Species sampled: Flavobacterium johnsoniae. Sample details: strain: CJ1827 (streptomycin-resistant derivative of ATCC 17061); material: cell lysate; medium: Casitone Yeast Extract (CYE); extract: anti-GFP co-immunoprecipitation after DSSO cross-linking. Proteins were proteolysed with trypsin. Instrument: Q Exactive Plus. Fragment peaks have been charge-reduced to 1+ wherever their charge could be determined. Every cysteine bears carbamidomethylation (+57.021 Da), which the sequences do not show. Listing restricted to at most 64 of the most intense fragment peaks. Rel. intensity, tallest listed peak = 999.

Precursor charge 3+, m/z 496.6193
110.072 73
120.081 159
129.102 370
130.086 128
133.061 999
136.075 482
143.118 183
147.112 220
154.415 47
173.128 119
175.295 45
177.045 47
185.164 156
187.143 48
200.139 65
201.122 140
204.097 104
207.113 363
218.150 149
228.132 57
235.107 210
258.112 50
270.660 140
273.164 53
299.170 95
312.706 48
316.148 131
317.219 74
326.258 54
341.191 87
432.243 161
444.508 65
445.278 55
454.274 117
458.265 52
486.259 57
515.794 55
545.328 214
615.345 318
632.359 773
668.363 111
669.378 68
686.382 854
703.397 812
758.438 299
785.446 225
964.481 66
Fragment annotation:
y1-H2O	129.102
y1-NH3	130.086
y1	147.112
y2-H2O	200.139
y2-NH3	201.122
y2	218.150
internal NL	228.132
b5-H2O²⁺	270.660
y5²⁺	273.164
b6-H2O²⁺	299.170
internal SID	316.148
y3	317.219
y4	432.243
y5	545.328
b6	615.345
y6	632.359
b7-H2O	668.363
b7	686.382
y7	703.397
b8	785.446
ID: KTNLTGAVASIDVAK
Reliability: confident, 99%
Formula: C64H114N18O22; Neutral mass: 1486.836 Da; Residues the ladder does not order: K1-G6